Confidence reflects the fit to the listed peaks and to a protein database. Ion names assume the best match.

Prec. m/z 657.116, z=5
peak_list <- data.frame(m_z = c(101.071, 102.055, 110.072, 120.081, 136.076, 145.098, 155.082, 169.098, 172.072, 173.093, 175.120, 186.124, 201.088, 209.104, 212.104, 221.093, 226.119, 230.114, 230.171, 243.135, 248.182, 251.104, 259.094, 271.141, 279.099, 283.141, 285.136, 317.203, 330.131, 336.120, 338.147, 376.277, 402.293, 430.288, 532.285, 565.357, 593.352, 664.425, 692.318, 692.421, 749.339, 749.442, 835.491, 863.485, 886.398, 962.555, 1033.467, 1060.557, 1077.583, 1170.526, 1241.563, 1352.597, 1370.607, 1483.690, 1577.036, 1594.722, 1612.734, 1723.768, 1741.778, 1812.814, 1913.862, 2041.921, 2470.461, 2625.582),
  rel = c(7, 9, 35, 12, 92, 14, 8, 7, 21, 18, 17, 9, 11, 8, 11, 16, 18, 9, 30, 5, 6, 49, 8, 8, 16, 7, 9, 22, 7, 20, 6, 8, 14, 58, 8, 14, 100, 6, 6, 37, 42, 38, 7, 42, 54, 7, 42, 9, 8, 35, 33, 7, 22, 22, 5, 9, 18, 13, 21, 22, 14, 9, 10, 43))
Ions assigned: 175.120 (y1), 532.285 (y5), 692.318 (y6), 749.339 (y7), 886.398 (y8), 1033.467 (y9), 1170.526 (y10), 1241.563 (y11), 1370.607 (y12), 1483.690 (y13), 1612.734 (y14), 1741.778 (y15), 1812.814 (y16), 1913.862 (y17), 2041.921 (y19), 317.203 (b1), 430.288 (b2), 593.352 (b3), 692.421 (b4), 749.442 (b5), 863.485 (b6), 962.555 (b7), 1077.583 (b8), 338.147 (y6-NH3++), 1352.597 (y12-H2O), 1594.722 (y14-H2O), 1723.768 (y15-H2O), 1060.557 (b8-NH3), 402.293 (a2), 565.357 (a3), 664.425 (a4), 835.491 (a6), 145.098 (internal AT-CO), 155.082 (internal AT-H2O), 172.072 (internal GN), 173.093 (internal AT), 201.088 (internal AE), 209.104 (internal AH), 212.104 (internal GAT-H2O), 221.093 (internal YG), 230.114 (internal GAT), 243.135 (internal EL), 251.104 (internal DY-CO), 259.094 (internal EE), 271.141 (internal VGN), 279.099 (internal DY), 285.136 (internal HF), 330.131 (internal AEE), 336.120 (internal DYG), 102.055 (Imm-E), 110.072 (Imm-H), 120.081 (Imm-F), 136.076 (Imm-Y), 230.171 (intact tag)
Best hit: [+229.1629]-SIYVGNVDYGATAEELEAHFHGC[+57.0215]GSVNR
Estimated confidence: 99%
Also possible: -
Modified residues: a TMT 6/10/11-plex tag on the N-terminus and carbamidomethylation on C23
Elemental formula: C139[13C]4H214N39[15N]O47S
Calculated monoisotopic mass: 3280.5410 Da
Bonds covered: 23 of 27
Precursor neutral mass: 3280.544 Da
Residues the ladder does not order: G10-A11, G24-N27

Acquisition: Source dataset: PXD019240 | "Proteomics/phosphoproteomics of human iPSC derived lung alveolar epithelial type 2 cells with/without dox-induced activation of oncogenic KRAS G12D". This sample is of Homo sapiens origin. Recorded for this sample: strain: iPSC line with NKX2-1 GFP and SFTPC tdTomato reporters; material: iPSC-derived alveolar epithelial type 2 cells; genotype: doxycycline-inducible KRAS G12D in AAVS1; extract: whole proteome; tmt mix: doxycycline vs vehicle. The peptides result from digestion with trypsin. The instrument in this experiment was Q Exactive HF-X. Note that fragments of known charge are reported as if singly charged.